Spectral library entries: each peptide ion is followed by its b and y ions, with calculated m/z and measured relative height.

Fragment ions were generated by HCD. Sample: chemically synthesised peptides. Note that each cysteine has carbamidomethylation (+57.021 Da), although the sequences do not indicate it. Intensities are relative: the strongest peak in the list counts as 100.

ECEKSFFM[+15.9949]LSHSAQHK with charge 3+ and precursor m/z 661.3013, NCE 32
-----
m/z = 147.113; I = 100; ion = y(1)
m/z = 284.172; I = 53; ion = y(2)
m/z = 290.081; I = 54; ion = b(2)
m/z = 354.183; I = 33; ion = y(6) 2+
m/z = 397.699; I = 16; ion = y(7) 2+
m/z = 412.230; I = 18; ion = y(3)
m/z = 419.123; I = 11; ion = b(3)
m/z = 483.267; I = 32; ion = y(4)
m/z = 527.759; I = 12; ion = y(9) 2+
m/z = 570.299; I = 84; ion = y(5)
m/z = 601.293; I = 20; ion = y(10) 2+
m/z = 674.827; I = 8; ion = y(11) 2+
m/z = 707.358; I = 69; ion = y(6)
m/z = 718.343; I = 39; ion = y(12) 2+
m/z = 781.319; I = 10; ion = b(6)
m/z = 782.390; I = 21; ion = y(13) 2+
m/z = 785.837; I = 15; ion = b(13) 2+
m/z = 794.390; I = 81; ion = y(7)
m/z = 846.912; I = 27; ion = y(14) 2+
m/z = 849.866; I = 20; ion = b(14) 2+
m/z = 907.474; I = 28; ion = y(8)
m/z = 918.396; I = 22; ion = b(15) 2+
m/z = 928.387; I = 14; ion = b(7)
-----

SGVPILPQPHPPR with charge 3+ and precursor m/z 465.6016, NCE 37
-----
m/z = 145.061; I = 10; ion = b(2)
m/z = 175.119; I = 22; ion = y(1)
m/z = 244.129; I = 6; ion = b(3)
m/z = 253.645; I = 6; ion = y(4) 2+
m/z = 272.172; I = 4; ion = y(2)
m/z = 302.172; I = 22; ion = y(5) 2+
m/z = 369.224; I = 63; ion = y(3)
m/z = 414.727; I = 37; ion = y(7) 2+
m/z = 471.269; I = 20; ion = y(8) 2+
m/z = 506.283; I = 9; ion = y(4)
m/z = 603.336; I = 100; ion = y(5)
m/z = 731.395; I = 8; ion = y(6)
m/z = 828.448; I = 93; ion = y(7)
m/z = 941.532; I = 18; ion = y(8)
m/z = 1054.616; I = 2; ion = y(9)
-----

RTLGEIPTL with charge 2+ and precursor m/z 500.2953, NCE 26
-----
m/z = 132.102; I = 7; ion = y(1)
m/z = 233.150; I = 4; ion = y(2)
m/z = 330.202; I = 45; ion = y(3)
m/z = 335.698; I = 2; ion = b(6) 2+
m/z = 384.224; I = 2; ion = b(7) 2+
m/z = 434.748; I = 2; ion = b(8) 2+
m/z = 443.286; I = 2; ion = y(4)
m/z = 557.304; I = 23; ion = b(5)
m/z = 670.388; I = 100; ion = b(6)
m/z = 868.489; I = 11; ion = b(8)
-----

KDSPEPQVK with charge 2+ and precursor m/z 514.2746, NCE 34
-----
m/z = 147.113; I = 28; ion = y(1)
m/z = 244.129; I = 24; ion = b(2)
m/z = 246.181; I = 21; ion = y(2)
m/z = 327.658; I = 2; ion = b(6) 2+
m/z = 331.161; I = 16; ion = b(3)
m/z = 349.198; I = 6; ion = y(6) 2+
m/z = 374.240; I = 2; ion = y(3)
m/z = 391.688; I = 3; ion = b(7) 2+
m/z = 392.714; I = 4; ion = y(7) 2+
m/z = 471.293; I = 100; ion = y(4)
m/z = 557.257; I = 28; ion = b(5)
m/z = 600.335; I = 6; ion = y(5)
m/z = 654.309; I = 6; ion = b(6)
m/z = 697.388; I = 58; ion = y(6)
m/z = 782.368; I = 21; ion = b(7)
m/z = 784.420; I = 81; ion = y(7)
m/z = 881.436; I = 18; ion = b(8)
m/z = 899.447; I = 83; ion = y(8)
-----

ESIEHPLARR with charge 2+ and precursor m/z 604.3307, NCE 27
-----
m/z = 175.119; I = 41; ion = y(1)
m/z = 306.701; I = 3; ion = y(5) 2+
m/z = 330.166; I = 3; ion = b(3)
m/z = 331.220; I = 2; ion = y(2)
m/z = 375.230; I = 100; ion = y(6) 2+
m/z = 402.257; I = 2; ion = y(3)
m/z = 439.751; I = 7; ion = y(7) 2+
m/z = 459.209; I = 5; ion = b(4)
m/z = 496.293; I = 7; ion = y(8) 2+
m/z = 515.341; I = 3; ion = y(4)
m/z = 517.275; I = 2; ion = b(9) 2+
m/z = 539.809; I = 59; ion = y(9) 2+
m/z = 612.394; I = 38; ion = y(5)
m/z = 749.453; I = 7; ion = y(6)
m/z = 877.441; I = 3; ion = b(8)
m/z = 878.495; I = 3; ion = y(7)
m/z = 1033.542; I = 31; ion = b(9)
-----

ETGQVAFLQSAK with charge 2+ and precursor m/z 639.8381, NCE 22
-----
m/z = 147.113; I = 4; ion = y(1)
m/z = 218.150; I = 3; ion = y(2)
m/z = 231.098; I = 10; ion = b(2)
m/z = 288.119; I = 2; ion = b(3)
m/z = 305.182; I = 17; ion = y(3)
m/z = 416.178; I = 12; ion = b(4)
m/z = 433.241; I = 16; ion = y(4)
m/z = 496.282; I = 2; ion = y(9) 2+
m/z = 515.246; I = 17; ion = b(5)
m/z = 524.793; I = 6; ion = y(10) 2+
m/z = 546.325; I = 26; ion = y(5)
m/z = 575.317; I = 3; ion = y(11) 2+
m/z = 586.283; I = 6; ion = b(6)
m/z = 693.393; I = 50; ion = y(6)
m/z = 733.352; I = 2; ion = b(7)
m/z = 764.430; I = 100; ion = y(7)
m/z = 846.436; I = 3; ion = b(8)
m/z = 863.499; I = 43; ion = y(8)
m/z = 974.494; I = 3; ion = b(9)
m/z = 991.557; I = 3; ion = y(9)
m/z = 1048.579; I = 17; ion = y(10)
-----

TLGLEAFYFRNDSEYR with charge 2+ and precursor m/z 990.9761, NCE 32
-----
m/z = 175.119; I = 44; ion = y(1)
m/z = 215.139; I = 18; ion = b(2)
m/z = 272.160; I = 39; ion = b(3)
m/z = 338.182; I = 86; ion = y(2)
m/z = 385.245; I = 6; ion = b(4)
m/z = 514.287; I = 4; ion = b(5)
m/z = 543.752; I = 2; ion = y(8) 2+
m/z = 554.257; I = 100; ion = y(4)
m/z = 585.324; I = 3; ion = b(6)
m/z = 625.283; I = 4; ion = y(9) 2+
m/z = 669.284; I = 6; ion = y(5)
m/z = 698.818; I = 5; ion = y(10) 2+
m/z = 732.393; I = 4; ion = b(7)
m/z = 734.336; I = 46; ion = y(11) 2+
m/z = 783.327; I = 13; ion = y(6)
m/z = 883.910; I = 12; ion = y(14) 2+
m/z = 939.428; I = 3; ion = y(7)
m/z = 940.452; I = 5; ion = y(15) 2+
m/z = 1086.496; I = 3; ion = y(8)
m/z = 1198.625; I = 4; ion = b(10)
m/z = 1427.695; I = 56; ion = b(12)
m/z = 1514.727; I = 4; ion = b(13)
m/z = 1643.770; I = 27; ion = b(14)
m/z = 1806.833; I = 11; ion = b(15)
-----

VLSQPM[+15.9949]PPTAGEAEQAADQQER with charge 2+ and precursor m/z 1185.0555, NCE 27
-----
m/z = 175.119; I = 4; ion = y(1)
m/z = 213.160; I = 9; ion = b(2)
m/z = 300.192; I = 2; ion = b(3)
m/z = 304.162; I = 3; ion = y(2)
m/z = 428.250; I = 7; ion = b(4)
m/z = 432.220; I = 4; ion = y(3)
m/z = 525.303; I = 3; ion = b(5)
m/z = 560.279; I = 9; ion = y(4)
m/z = 672.339; I = 24; ion = b(6)
m/z = 675.306; I = 7; ion = y(5)
m/z = 746.343; I = 7; ion = y(6)
m/z = 769.391; I = 1; ion = b(7)
m/z = 817.380; I = 6; ion = y(7)
m/z = 849.390; I = 70; ion = y(16) 2+
m/z = 945.438; I = 5; ion = y(8)
m/z = 967.492; I = 2; ion = b(9)
m/z = 971.434; I = 100; ion = y(18) 2+
m/z = 1035.463; I = 5; ion = y(19) 2+
m/z = 1038.529; I = 5; ion = b(10)
m/z = 1074.481; I = 5; ion = y(9)
m/z = 1078.979; I = 6; ion = y(20) 2+
m/z = 1135.521; I = 1; ion = y(21) 2+
m/z = 1145.518; I = 7; ion = y(10)
m/z = 1224.593; I = 1; ion = b(12)
m/z = 1274.561; I = 1; ion = y(11)
m/z = 1295.630; I = 1; ion = b(13)
m/z = 1331.582; I = 15; ion = y(12)
m/z = 1402.619; I = 4; ion = y(13)
m/z = 1424.673; I = 1; ion = b(14)
m/z = 1503.667; I = 1; ion = y(14)
m/z = 1552.731; I = 1; ion = b(15)
m/z = 1600.720; I = 5; ion = y(15)
m/z = 1697.773; I = 38; ion = y(16)
m/z = 1941.861; I = 7; ion = y(18)
-----

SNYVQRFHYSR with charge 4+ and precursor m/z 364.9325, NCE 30
-----
m/z = 175.119; I = 62; ion = y(1)
m/z = 202.082; I = 18; ion = b(2)
m/z = 262.151; I = 18; ion = y(2)
m/z = 281.640; I = 7; ion = y(4) 2+
m/z = 331.839; I = 9; ion = y(7) 3+
m/z = 364.861; I = 18; ion = y(8) 3+
m/z = 419.216; I = 5; ion = y(9) 3+
m/z = 425.214; I = 45; ion = y(3)
m/z = 433.225; I = 55; ion = y(6) 2+
m/z = 497.254; I = 100; ion = y(7) 2+
m/z = 546.789; I = 62; ion = y(8) 2+
m/z = 562.273; I = 12; ion = y(4)
m/z = 628.320; I = 7; ion = y(9) 2+
m/z = 709.342; I = 12; ion = y(5)
-----

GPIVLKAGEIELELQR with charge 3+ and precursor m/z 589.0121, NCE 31
-----
m/z = 155.081; I = 77; ion = b(2)
m/z = 175.119; I = 16; ion = y(1)
m/z = 268.166; I = 43; ion = b(3)
m/z = 303.178; I = 18; ion = y(2)
m/z = 329.698; I = 5; ion = y(5) 2+
m/z = 367.234; I = 16; ion = b(4)
m/z = 416.262; I = 53; ion = y(3)
m/z = 433.261; I = 3; ion = b(9) 2+
m/z = 480.318; I = 13; ion = b(5)
m/z = 545.304; I = 78; ion = y(4)
m/z = 554.324; I = 2; ion = b(11) 2+
m/z = 608.413; I = 3; ion = b(6)
m/z = 643.359; I = 59; ion = y(11) 2+
m/z = 658.388; I = 100; ion = y(5)
m/z = 679.450; I = 6; ion = b(7)
m/z = 699.901; I = 50; ion = y(12) 2+
m/z = 736.472; I = 3; ion = b(8)
m/z = 749.435; I = 45; ion = y(13) 2+
m/z = 787.431; I = 76; ion = y(6)
m/z = 805.977; I = 30; ion = y(14) 2+
m/z = 865.514; I = 44; ion = b(9)
m/z = 900.515; I = 24; ion = y(7)
m/z = 978.598; I = 14; ion = b(10)
m/z = 1029.557; I = 6; ion = y(8)
m/z = 1086.579; I = 35; ion = y(9)
m/z = 1107.641; I = 16; ion = b(11)
m/z = 1157.616; I = 56; ion = y(10)
m/z = 1285.711; I = 8; ion = y(11)
m/z = 1398.795; I = 1; ion = y(12)
-----

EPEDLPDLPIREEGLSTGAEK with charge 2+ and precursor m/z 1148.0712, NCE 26
-----
m/z = 147.113; I = 4; ion = y(1)
m/z = 227.103; I = 3; ion = b(2)
m/z = 276.155; I = 6; ion = y(2)
m/z = 347.193; I = 4; ion = y(3)
m/z = 404.214; I = 12; ion = y(4)
m/z = 471.172; I = 4; ion = b(4)
m/z = 505.262; I = 11; ion = y(5)
m/z = 584.256; I = 18; ion = b(5)
m/z = 592.294; I = 16; ion = y(6)
m/z = 705.378; I = 3; ion = y(7)
m/z = 750.407; I = 20; ion = y(14) 2+
m/z = 762.399; I = 15; ion = y(8)
m/z = 796.336; I = 18; ion = b(7)
m/z = 856.447; I = 28; ion = y(16) 2+
m/z = 909.420; I = 8; ion = b(8)
m/z = 912.989; I = 100; ion = y(17) 2+
m/z = 970.502; I = 13; ion = y(18) 2+
m/z = 1010.497; I = 6; ion = b(19) 2+
m/z = 1020.484; I = 3; ion = y(10)
m/z = 1035.023; I = 11; ion = y(19) 2+
m/z = 1075.018; I = 7; ion = b(20) 2+
m/z = 1083.550; I = 59; ion = y(20) 2+
m/z = 1176.585; I = 4; ion = y(11)
m/z = 1386.722; I = 23; ion = y(13)
m/z = 1404.701; I = 4; ion = b(12)
m/z = 1499.806; I = 28; ion = y(14)
m/z = 1703.849; I = 5; ion = b(15)
m/z = 1711.886; I = 19; ion = y(16)
m/z = 1790.881; I = 3; ion = b(16)
m/z = 1824.970; I = 6; ion = y(17)
-----

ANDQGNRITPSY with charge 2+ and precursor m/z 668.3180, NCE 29
-----
m/z = 182.081; I = 7; ion = y(1)
m/z = 186.087; I = 11; ion = b(2)
m/z = 269.113; I = 18; ion = y(2)
m/z = 301.114; I = 9; ion = b(3)
m/z = 366.166; I = 100; ion = y(3)
m/z = 378.673; I = 2; ion = b(7) 2+
m/z = 429.173; I = 1; ion = b(4)
m/z = 467.214; I = 12; ion = y(4)
m/z = 485.739; I = 4; ion = b(9) 2+
m/z = 534.265; I = 3; ion = b(10) 2+
m/z = 577.781; I = 2; ion = b(11) 2+
m/z = 736.399; I = 2; ion = y(6)
m/z = 756.338; I = 7; ion = b(7)
m/z = 850.442; I = 2; ion = y(7)
m/z = 869.422; I = 9; ion = b(8)
m/z = 907.463; I = 14; ion = y(8)
m/z = 970.470; I = 54; ion = b(9)
m/z = 1035.522; I = 5; ion = y(9)
m/z = 1150.549; I = 8; ion = y(10)
m/z = 1154.555; I = 2; ion = b(11)
-----

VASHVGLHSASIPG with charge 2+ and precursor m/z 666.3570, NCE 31
-----
m/z = 171.113; I = 3; ion = b(2)
m/z = 173.092; I = 100; ion = y(2)
m/z = 286.176; I = 2; ion = y(3)
m/z = 395.204; I = 6; ion = b(4)
m/z = 401.222; I = 5; ion = b(8) 2+
m/z = 444.738; I = 7; ion = b(9) 2+
m/z = 480.257; I = 11; ion = b(10) 2+
m/z = 494.272; I = 5; ion = b(5)
m/z = 523.773; I = 33; ion = b(11) 2+
m/z = 551.294; I = 2; ion = b(6)
m/z = 580.315; I = 4; ion = b(12) 2+
m/z = 664.378; I = 4; ion = b(7)
m/z = 801.437; I = 5; ion = b(8)
m/z = 888.469; I = 2; ion = b(9)
m/z = 959.506; I = 4; ion = b(10)
m/z = 1046.538; I = 9; ion = b(11)
m/z = 1159.622; I = 13; ion = b(12)
m/z = 1161.601; I = 4; ion = y(12)
-----